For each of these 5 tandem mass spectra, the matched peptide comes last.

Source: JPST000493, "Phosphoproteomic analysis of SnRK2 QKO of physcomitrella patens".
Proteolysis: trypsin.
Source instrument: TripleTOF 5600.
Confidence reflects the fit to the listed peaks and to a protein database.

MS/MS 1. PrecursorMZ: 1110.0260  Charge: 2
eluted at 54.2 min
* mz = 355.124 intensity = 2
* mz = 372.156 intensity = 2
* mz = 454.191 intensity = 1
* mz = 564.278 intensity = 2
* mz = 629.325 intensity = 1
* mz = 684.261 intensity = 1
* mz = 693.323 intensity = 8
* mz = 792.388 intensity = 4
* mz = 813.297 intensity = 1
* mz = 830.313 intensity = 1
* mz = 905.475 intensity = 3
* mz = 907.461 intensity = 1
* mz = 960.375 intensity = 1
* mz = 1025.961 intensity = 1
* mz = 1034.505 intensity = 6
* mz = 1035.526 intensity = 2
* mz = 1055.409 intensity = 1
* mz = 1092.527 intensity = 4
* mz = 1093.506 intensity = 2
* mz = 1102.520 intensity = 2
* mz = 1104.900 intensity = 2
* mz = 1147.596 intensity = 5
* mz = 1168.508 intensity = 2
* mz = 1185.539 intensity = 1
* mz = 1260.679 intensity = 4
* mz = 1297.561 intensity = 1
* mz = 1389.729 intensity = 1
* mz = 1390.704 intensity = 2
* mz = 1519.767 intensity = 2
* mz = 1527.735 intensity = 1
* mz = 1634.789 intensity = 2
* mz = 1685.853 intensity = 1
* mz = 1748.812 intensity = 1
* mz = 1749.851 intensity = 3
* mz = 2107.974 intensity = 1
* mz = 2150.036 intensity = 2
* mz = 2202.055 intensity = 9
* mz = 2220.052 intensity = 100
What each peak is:
mz,ion
564.278,y4+
693.323,y5+ +E
792.388,y6+ +V
905.475,y7+ +L
1034.505,y8+ +E
1147.596,y9+ +L
1260.679,y10+ +L
1389.729,y11+ +E
1748.812,y14+ +DDE
372.156,b3+ +QDQ
830.313,b7+
1185.539,b10+ +ELL
629.325,y5-CH4SO+
355.124,b3-NH3+
454.191,b4-NH3+
813.297,b7-NH3+
1055.409,b9-NH3+
1168.508,b10-NH3+
1297.561,b11-NH3+
Candidate: QDQVDDEELLELVEM[Oxidation]EIR (prob. 99%)
PTMs: oxidation on M15
Chemical formula: C92H151N23O38S
Mass error: +2.9 ppm
Matched intensity: 26%
Measured neutral mass: 2218.037 Da

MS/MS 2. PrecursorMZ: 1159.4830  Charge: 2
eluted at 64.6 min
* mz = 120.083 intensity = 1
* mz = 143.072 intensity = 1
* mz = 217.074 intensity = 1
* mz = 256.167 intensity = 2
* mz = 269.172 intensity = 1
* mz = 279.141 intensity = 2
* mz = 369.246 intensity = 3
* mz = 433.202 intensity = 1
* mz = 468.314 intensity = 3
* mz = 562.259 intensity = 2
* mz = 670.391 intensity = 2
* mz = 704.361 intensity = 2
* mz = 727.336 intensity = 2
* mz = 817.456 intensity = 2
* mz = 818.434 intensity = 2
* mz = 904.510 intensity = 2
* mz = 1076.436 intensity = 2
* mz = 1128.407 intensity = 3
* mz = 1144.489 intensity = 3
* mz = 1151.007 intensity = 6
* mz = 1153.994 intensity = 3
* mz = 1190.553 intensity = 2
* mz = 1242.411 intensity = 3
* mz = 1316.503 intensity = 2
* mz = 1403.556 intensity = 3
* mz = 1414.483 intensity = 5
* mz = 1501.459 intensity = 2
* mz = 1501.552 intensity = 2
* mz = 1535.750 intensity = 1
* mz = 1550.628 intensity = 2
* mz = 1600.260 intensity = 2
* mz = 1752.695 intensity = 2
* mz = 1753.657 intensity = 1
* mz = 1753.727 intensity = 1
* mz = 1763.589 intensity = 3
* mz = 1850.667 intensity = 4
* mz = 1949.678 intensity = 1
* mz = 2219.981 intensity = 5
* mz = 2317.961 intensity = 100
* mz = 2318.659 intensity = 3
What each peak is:
mz,ion
433.202,y3+ +EER
1128.407,y12+
1242.411,y14+ +GG
1414.483,y16+ +GD
1763.589,y19+ +DFS
1850.667,y20+ +S
1949.678,y21+ +V
256.167,b3+ +ALA
369.246,b4+ +I
468.314,b5+ +V
817.456,b8+ +SDF
1190.553,b13+
1316.503,y16-H3PO4+
1403.556,y17-H3PO4+
1550.628,y18-H3PO4+
1752.695,y20-H3PO4+
120.083,immonium F
Candidate: ALAIVSDFSGDGGGGGGGGGS[Phospho]EEER (prob. 90%)
PTMs: phosphorylation on S21
Chemical formula: C90H141N28O42P
Mass error: +0.8 ppm
Matched intensity: 22%
Measured neutral mass: 2316.951 Da

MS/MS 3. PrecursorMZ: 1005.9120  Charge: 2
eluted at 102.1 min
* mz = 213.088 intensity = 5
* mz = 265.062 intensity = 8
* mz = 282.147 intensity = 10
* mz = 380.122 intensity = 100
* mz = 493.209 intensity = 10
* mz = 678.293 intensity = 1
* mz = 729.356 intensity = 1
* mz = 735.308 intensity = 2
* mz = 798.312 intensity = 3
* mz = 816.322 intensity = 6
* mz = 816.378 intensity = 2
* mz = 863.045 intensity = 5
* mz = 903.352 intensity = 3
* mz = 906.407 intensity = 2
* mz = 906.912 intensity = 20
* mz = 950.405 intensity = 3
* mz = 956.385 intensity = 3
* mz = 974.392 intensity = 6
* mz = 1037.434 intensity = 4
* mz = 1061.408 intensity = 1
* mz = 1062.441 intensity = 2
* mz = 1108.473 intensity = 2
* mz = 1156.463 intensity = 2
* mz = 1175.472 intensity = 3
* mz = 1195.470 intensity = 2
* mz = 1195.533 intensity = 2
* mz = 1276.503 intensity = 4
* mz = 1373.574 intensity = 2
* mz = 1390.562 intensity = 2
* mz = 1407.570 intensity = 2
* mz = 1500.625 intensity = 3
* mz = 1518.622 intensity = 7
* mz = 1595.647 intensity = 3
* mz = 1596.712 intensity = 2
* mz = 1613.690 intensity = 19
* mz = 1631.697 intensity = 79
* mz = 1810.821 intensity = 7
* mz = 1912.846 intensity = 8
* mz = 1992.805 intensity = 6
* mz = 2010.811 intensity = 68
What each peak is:
mz,ion
380.122,y3+ +PS[Phospho]P
493.209,y4+ +I
678.293,y6+ +GQ
735.308,y7+ +G
950.405,y9+ +NT
1037.434,y10+ +S
1108.473,y11+ +A
816.322,b13+
903.352,b14+ +S
974.392,b15+ +A
1061.408,b16+ +S
1175.472,b17+ +N
1276.503,b18+ +T
1390.562,b20+ +GG
1518.622,b21+ +Q
1631.697,b22+ +I
265.062,y2-H2O+
282.147,y3-H3PO4+
798.312,b13-H2O+
956.385,b15-H2O+
1500.625,b21-H2O+
1613.690,b22-H2O+
2010.811,precursor+
Candidate: SGGGSGGGGGGGASASNTGGQIPS[Phospho]P (prob. 90%)
PTMs: phosphorylation on S24
Chemical formula: C74H120N27O37P
Mass error: +0.9 ppm
Matched intensity: 83%
Measured neutral mass: 2009.809 Da

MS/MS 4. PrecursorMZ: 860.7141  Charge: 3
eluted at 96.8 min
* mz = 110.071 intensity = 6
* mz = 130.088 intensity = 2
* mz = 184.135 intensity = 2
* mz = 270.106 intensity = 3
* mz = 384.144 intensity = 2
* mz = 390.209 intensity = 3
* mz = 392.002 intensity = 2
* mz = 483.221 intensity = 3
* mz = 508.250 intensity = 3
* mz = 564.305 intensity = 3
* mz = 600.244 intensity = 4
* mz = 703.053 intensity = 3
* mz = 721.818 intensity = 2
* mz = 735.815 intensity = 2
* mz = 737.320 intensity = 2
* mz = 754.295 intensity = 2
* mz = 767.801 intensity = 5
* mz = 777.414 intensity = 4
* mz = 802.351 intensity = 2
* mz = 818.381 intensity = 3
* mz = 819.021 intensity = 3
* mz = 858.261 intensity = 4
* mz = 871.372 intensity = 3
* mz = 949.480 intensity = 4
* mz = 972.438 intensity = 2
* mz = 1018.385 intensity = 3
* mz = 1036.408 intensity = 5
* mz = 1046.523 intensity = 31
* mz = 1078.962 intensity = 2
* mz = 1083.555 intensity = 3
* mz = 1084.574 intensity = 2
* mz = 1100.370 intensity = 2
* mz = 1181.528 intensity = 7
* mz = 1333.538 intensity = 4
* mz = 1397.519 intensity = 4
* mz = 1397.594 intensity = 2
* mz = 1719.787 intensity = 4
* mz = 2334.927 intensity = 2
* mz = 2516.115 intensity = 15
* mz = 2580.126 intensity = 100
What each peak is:
mz,ion
564.305,y5+
777.414,y7+ +NV
949.480,y9+ +GD
1046.523,y10+ +P
600.244,b5+
1397.519,b12+
767.801,b13++ +H
2334.927,b21+
130.088,y1-NH3+
1036.408,b9-CH4SO+
1333.538,b12-CH4SO+
270.106,PGD internal
110.071,immonium H
Candidate: SVEM[Oxidation]HHESM[Oxidation]PEAHPGDNVGFNVK (prob. 90%)
PTMs: oxidation on M4 and oxidation on M9
Chemical formula: C108H162N32O38S2
Mass error: +1.4 ppm
Matched intensity: 29%
Measured neutral mass: 2579.120 Da

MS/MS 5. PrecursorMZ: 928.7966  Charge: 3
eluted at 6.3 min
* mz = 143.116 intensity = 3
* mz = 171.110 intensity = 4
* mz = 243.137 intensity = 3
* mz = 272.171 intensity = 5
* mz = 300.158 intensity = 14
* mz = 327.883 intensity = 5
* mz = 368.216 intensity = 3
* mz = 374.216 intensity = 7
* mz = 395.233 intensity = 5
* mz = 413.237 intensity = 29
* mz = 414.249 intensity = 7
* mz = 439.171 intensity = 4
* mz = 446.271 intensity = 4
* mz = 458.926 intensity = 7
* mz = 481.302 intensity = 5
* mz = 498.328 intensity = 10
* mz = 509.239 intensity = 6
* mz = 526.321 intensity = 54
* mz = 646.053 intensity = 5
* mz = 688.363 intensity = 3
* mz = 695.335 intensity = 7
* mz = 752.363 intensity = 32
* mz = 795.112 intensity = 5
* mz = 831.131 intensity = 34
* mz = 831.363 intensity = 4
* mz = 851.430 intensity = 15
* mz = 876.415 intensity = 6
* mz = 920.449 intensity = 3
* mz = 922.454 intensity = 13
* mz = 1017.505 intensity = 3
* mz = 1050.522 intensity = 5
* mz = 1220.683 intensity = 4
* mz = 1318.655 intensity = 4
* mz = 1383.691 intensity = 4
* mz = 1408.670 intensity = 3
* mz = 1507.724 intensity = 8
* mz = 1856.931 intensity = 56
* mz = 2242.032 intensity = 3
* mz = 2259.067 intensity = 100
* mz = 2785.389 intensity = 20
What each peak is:
mz,ion
509.239,y4+
695.335,y6+ +SV
752.363,y7+ +G
851.430,y8+ +V
922.454,y9+ +A
1050.522,y10+ +Q
2259.067,y21+
171.110,b2+ +GL
300.158,b3+ +E
413.237,b4+ +L
526.321,b5+ +I
688.363,y7-CH4SO+
2242.032,y21-NH3+
395.233,b4-H2O+
1383.691,b13-H2O+
143.116,a2+
498.328,a5+
Candidate: GLELIPSENFTSLSVM[Oxidation]QAVGSVM[Oxidation]TNK (prob. 90%)
PTMs: oxidation on M16 and oxidation on M23
Chemical formula: C119H198N30O42S2
Mass error: -1.5 ppm
Matched intensity: 60%
Measured neutral mass: 2783.368 Da